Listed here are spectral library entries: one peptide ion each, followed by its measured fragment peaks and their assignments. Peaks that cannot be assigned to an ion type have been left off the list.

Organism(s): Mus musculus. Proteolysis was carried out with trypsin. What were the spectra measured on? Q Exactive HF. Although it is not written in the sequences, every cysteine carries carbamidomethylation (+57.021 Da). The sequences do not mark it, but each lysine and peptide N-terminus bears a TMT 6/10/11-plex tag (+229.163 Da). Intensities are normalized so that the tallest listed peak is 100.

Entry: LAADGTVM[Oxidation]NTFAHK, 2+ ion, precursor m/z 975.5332
110.072 = 16 imm H
230.171 = 100 tag ion
315.260 = 21 a(1)
343.255 = 30 b(1)
376.276 = 45 y(1)
386.297 = 6 a(2)
414.292 = 28 b(2)
485.329 = 10 b(3)
513.336 = 31 y(2)
584.373 = 14 y(3)
600.357 = 37 b(4)
657.378 = 8 b(5)
730.432 = 8 a(6)
731.440 = 11 y(4)
740.416 = 4 b(6)-H2O
758.427 = 17 b(6)
829.500 = 12 a(7)
832.491 = 5 y(5)
857.495 = 10 b(7)
940.532 = 4 b(8)-CH4SO
943.530 = 8 parent-CH4SO²⁺
946.535 = 4 y(6)
1029.572 = 5 y(7)-CH4SO
1054.577 = 4 b(9)-CH4SO
1286.707 = 6 y(10)-CH4SO
P(correct): 99%

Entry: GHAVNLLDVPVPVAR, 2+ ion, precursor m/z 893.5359
110.072 = 23 imm H
169.134 = 20 internal-VP-CO
175.119 = 36 y(1)
197.129 = 22 internal-VP
229.130 = 11 y(2)-NH3
230.171 = 95 tag ion
259.197 = 8 a(1)
268.166 = 11 internal-PVA
287.192 = 31 b(1)
396.256 = 26 a(2)
424.251 = 46 b(2)
442.278 = 22 y(4)
467.293 = 17 a(3)
495.289 = 46 b(3)
525.301 = 19 b(8)²⁺
566.363 = 8 a(4)
594.358 = 20 b(4)
638.400 = 26 y(6)
680.403 = 21 a(5)
708.400 = 44 b(5)
737.469 = 100 y(7)
821.485 = 14 b(6)
852.495 = 8 y(8)
1049.597 = 30 b(8)
1192.706 = 9 y(11)
1291.776 = 9 y(12)
1362.812 = 8 y(13)
P(correct): 99%

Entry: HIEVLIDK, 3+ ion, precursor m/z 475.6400
102.056 = 12 imm E
110.072 = 5 imm H
230.171 = 53 tag ion
240.660 = 6 b(2)²⁺
243.133 = 3 internal-IE
305.182 = 41 b(3)²⁺
339.235 = 12 a(1)
354.716 = 8 b(4)²⁺
367.230 = 90 b(1)
376.276 = 76 y(1)
452.318 = 6 a(2)
480.314 = 34 b(2)
491.304 = 68 y(2)
581.363 = 10 a(3)
604.388 = 39 y(3)
609.357 = 100 b(3)
680.431 = 11 a(4)
708.425 = 31 b(4)
717.472 = 11 y(4)
821.509 = 5 b(5)
P(correct): 90%

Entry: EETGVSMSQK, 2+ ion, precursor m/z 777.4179
102.056 = 9 imm E
230.171 = 100 tag ion
331.218 = 20 a(1)
359.213 = 37 b(1)
376.276 = 27 y(1)
460.261 = 9 a(2)
488.257 = 19 b(2)
504.335 = 9 y(2)
589.305 = 8 b(3)
591.368 = 16 y(3)
646.326 = 21 b(4)
717.401 = 14 a(5)
722.410 = 8 y(4)
745.394 = 15 b(5)
809.441 = 18 y(5)
832.428 = 15 b(6)
965.530 = 8 y(7)
1066.580 = 7 y(8)
P(correct): 99%

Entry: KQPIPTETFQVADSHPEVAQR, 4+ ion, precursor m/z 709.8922
101.072 = 13 imm Q
110.072 = 79 imm H
120.081 = 38 imm F
175.119 = 25 y(1)
199.108 = 14 internal-PT
225.099 = 10 internal-SH
227.103 = 14 internal-PE
230.171 = 48 tag ion
326.171 = 9 internal-PEV
358.247 = 40 b(2)²⁺
406.774 = 15 b(3)²⁺
463.316 = 62 b(4)²⁺
473.284 = 23 y(4)
562.368 = 12 b(6)²⁺
587.430 = 12 b(1)
602.327 = 11 y(5)
626.889 = 30 b(7)²⁺
668.407 = 24 b(8)-H2O²⁺
677.412 = 37 b(8)²⁺
682.354 = 9 y(6)-NH3
699.380 = 100 y(6)
715.490 = 17 b(2)
750.947 = 11 b(9)²⁺
751.449 = 11 b(9)²⁺ 13C
814.977 = 15 b(10)²⁺
836.440 = 8 y(7)
897.628 = 12 a(4)
923.472 = 23 y(8)
925.626 = 20 b(4)
1038.496 = 10 y(9)
1109.535 = 16 y(10)
1208.602 = 7 y(11)
P(correct): 99%

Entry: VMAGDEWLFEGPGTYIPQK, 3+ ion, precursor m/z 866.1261
102.056 = 5 imm E
120.081 = 22 imm F
136.076 = 7 imm Y
155.082 = 9 internal-GP
159.092 = 27 imm W
212.103 = 4 internal-GPG
230.171 = 39 tag ion
238.119 = 14 internal-PGT-H2O
256.130 = 7 internal-PGT
301.196 = 4 y(3)²⁺
301.244 = 7 a(1)
329.239 = 12 b(1)
376.276 = 39 y(1)
419.193 = 5 internal-PGTY
460.280 = 10 b(2)
504.335 = 12 y(2)
531.317 = 8 b(3)
588.341 = 4 b(4)
601.388 = 100 y(3)
703.366 = 32 b(5)
714.472 = 13 y(4)
804.414 = 7 a(6)
832.409 = 53 b(6)
877.538 = 4 y(5)
990.493 = 11 a(7)
1018.489 = 27 b(7)
1131.573 = 14 b(8)
1278.639 = 3 b(9)
P(correct): 99%